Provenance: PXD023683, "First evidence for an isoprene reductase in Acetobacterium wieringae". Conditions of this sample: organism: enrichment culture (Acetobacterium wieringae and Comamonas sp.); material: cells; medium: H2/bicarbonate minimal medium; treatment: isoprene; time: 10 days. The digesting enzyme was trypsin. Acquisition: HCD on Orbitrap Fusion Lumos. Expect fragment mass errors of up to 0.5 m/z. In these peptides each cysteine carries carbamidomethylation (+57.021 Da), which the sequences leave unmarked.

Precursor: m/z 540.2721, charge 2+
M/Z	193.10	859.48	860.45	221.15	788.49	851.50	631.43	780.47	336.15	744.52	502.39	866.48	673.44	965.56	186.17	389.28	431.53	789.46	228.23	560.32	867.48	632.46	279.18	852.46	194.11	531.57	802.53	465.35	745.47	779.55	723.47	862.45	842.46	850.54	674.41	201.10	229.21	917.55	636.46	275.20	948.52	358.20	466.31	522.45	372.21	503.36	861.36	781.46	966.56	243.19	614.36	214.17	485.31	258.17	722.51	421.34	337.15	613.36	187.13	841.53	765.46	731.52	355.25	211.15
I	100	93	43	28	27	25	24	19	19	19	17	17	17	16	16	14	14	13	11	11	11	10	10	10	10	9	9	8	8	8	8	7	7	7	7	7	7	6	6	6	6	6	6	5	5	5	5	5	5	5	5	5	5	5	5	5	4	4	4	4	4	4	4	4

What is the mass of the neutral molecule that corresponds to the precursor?
1078.530 Da. Working: subtract the proton mass 1.00728 from the m/z, then multiply by 2.

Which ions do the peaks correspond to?
a2 (193.10), b2 (221.15), y2-NH3 (258.17), y2 (275.20), b3 (336.15), y3-NH3 (372.21), y3 (389.28), y4-NH3 (485.31), y4 (502.39), y4 iso1 (503.36), precursor-H2O++ (531.57), b5-H2O (560.32), y5-H2O (613.36), y5-NH3 (614.36), y5 (631.43), y5 iso1 (632.46), b6-H2O (673.44), b6-H2O iso1 (674.41), y6 (744.52), y6 iso1 (745.47), b7-NH3 (788.49), b7-NH3 iso1 (789.46), y7-H2O (841.53), y7-NH3 (842.46), y7 (859.48), y7 iso1 (860.45)

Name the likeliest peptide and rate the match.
{"GYDLELNQK": "secure"}

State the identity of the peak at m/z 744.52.
That peak, m/z 744.52, is y6: the last 6 residues (LELNQK), charge 1+.

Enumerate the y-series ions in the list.
y2, y3, y4, y5, y6 and y7.

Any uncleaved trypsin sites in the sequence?
There are none.